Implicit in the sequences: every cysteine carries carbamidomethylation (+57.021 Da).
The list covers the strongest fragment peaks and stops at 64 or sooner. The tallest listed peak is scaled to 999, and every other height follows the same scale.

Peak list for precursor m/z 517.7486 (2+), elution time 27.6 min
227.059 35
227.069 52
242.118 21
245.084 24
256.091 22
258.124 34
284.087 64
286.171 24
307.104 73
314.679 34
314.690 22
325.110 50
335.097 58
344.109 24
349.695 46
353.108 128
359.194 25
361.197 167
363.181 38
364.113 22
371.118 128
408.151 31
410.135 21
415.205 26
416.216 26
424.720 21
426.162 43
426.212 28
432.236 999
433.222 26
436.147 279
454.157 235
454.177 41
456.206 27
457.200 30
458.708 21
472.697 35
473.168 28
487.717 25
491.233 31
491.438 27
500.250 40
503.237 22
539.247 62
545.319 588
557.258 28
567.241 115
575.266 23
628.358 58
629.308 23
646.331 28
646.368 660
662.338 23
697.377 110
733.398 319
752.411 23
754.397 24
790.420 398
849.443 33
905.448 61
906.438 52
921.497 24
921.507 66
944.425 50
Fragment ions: 227.07 b2-H2O, 258.12 int. AW, 284.09 b3-H2O, 314.68 y5-H2O^2+, 359.19 int. GSTL, 361.20 y2, 371.12 b4-H2O, 415.21 y3-NH3, 432.24 y3, 545.32 y4, 628.36 y5-H2O, 646.37 y5, 733.40 y6, 790.42 y7, 905.45 y8
Proposed sequence: EDGSTLAWR [0.99]
Modified residues: none | Precursor error: -0.2 ppm | Cleavages seen: 7 of 8 | From protein: Palmitoyl-protein thioesterase ABHD10, mitochondrial (CCNA_01105, A0A0H3C5J8) | Location: 11-19 | Species: Caulobacter vibrioides | Precursor neutral mass: 1033.483 Da

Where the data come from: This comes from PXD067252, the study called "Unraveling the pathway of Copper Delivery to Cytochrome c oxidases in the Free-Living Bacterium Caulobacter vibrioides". The analysed material came from Caulobacter vibrioides NA1000. Sample details: strain: NA1000; material: whole cells. The proteins underwent trypsin digestion. The data come from timsTOF Pro.